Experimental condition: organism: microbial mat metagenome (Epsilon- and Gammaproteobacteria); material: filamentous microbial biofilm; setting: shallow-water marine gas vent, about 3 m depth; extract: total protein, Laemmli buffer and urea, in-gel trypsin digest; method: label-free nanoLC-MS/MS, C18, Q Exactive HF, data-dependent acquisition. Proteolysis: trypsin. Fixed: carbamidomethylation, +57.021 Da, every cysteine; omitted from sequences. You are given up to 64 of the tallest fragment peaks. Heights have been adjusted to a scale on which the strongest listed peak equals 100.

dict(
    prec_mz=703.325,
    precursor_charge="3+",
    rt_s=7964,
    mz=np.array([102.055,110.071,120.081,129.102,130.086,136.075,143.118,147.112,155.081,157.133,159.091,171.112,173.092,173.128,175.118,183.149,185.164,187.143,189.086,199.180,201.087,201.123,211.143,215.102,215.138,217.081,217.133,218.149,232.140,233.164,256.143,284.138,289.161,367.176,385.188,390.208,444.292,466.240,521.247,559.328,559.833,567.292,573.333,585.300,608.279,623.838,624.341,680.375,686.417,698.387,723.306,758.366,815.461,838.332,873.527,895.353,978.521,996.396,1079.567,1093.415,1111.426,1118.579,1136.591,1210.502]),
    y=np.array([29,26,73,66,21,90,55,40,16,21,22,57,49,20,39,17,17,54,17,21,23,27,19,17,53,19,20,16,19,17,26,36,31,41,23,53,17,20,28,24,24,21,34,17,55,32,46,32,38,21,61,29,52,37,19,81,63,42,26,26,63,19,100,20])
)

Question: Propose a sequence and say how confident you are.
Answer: AEPWTVTLVDTGDDSMTGGR, confident, 99%

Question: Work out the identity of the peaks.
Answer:
Imm-E	102.055
Imm-W	159.091
a2	173.092
y1	175.118
b2	201.087
y2	232.140
y3	289.161
int PWT-H2O	367.176
int PWT	385.188
y4	390.208
y5	521.247
int PWTVT	585.300
y6	608.279
int PWTVTL	698.387
y7	723.306
y8	838.332
y9	895.353
y10	996.396
y11-H2O	1093.415
y11	1111.426
y12	1210.502

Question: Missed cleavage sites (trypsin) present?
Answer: None.